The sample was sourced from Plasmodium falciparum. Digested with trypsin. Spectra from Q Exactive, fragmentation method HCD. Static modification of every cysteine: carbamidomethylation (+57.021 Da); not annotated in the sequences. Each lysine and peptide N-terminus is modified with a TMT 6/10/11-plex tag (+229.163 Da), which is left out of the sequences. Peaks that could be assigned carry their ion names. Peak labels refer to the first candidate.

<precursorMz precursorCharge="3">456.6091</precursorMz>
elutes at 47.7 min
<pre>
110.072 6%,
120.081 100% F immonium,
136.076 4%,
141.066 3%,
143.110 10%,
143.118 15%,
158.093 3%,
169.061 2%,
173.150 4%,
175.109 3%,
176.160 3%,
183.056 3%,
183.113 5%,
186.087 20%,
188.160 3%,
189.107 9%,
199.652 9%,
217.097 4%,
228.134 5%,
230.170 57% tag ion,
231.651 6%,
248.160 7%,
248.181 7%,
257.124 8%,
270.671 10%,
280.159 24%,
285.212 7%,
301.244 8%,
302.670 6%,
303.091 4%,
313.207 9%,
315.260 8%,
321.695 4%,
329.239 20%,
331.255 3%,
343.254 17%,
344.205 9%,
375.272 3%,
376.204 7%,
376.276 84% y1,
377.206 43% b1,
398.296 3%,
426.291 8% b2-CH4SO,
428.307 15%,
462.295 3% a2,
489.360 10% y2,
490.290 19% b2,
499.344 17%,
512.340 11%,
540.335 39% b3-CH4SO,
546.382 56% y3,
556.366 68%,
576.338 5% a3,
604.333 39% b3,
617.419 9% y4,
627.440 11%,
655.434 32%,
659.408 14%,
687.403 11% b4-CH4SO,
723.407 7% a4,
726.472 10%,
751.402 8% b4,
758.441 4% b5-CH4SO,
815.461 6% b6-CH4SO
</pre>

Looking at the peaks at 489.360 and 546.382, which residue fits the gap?
Peak-to-peak difference 57.022; matches glycine (G), residue mass 57.021.

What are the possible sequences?
1. M(ox)LNFAGIK, 0.99

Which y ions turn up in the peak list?
y1, y2, y3 and y4.

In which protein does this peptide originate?
Small ribosomal subunit protein uS5 (PF3D7_1447000, Q8IL02), residues 199 to 206.